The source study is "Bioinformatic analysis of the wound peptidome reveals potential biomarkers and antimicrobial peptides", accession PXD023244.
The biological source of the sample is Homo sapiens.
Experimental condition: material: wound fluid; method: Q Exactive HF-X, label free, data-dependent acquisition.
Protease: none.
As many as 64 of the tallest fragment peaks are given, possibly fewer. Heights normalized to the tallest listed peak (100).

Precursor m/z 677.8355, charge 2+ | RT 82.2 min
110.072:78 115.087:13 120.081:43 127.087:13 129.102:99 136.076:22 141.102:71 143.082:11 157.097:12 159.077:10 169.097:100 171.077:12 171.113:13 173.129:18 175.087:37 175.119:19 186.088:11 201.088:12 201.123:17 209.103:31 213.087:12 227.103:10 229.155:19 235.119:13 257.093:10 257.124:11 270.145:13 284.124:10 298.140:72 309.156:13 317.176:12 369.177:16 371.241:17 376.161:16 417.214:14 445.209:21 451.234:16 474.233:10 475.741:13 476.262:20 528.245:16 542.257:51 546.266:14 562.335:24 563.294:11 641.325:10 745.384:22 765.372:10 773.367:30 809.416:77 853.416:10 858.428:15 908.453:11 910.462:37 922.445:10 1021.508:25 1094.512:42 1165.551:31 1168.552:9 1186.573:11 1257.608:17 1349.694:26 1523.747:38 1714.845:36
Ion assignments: y5 542.257, y6 641.325, y8 809.416, y9 910.462, y11 1186.573, y12 1257.608, b2 169.097, b3 298.140, b4 445.209, b9^2+ 475.741, b10 1021.508, b5-H2O 528.245, a2 141.102, a3 270.145, a4 417.214, AS internal 159.077, AV internal 171.113, SL-CO internal 173.129, AE internal 201.088, SL internal 201.123, HA internal 209.103, PAVHA internal 476.262, PAVHAS internal 563.294, immonium H 110.072, immonium F 120.081
Putative IDs: {"PAEFTPAVHASLD": 0.99}
Modified residues: none | Monoisotopic mass: 1353.6565 Da | Precursor error: -0.0 ppm | Backbone bonds with an ion: 9 of 12 | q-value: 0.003 | Protein match: Hemoglobin subunit alpha (HBA1, P69905) | Residues: 115-127 | Measured neutral mass: 1353.656 Da | Residues the ladder does not order: P6-A7, S11-D13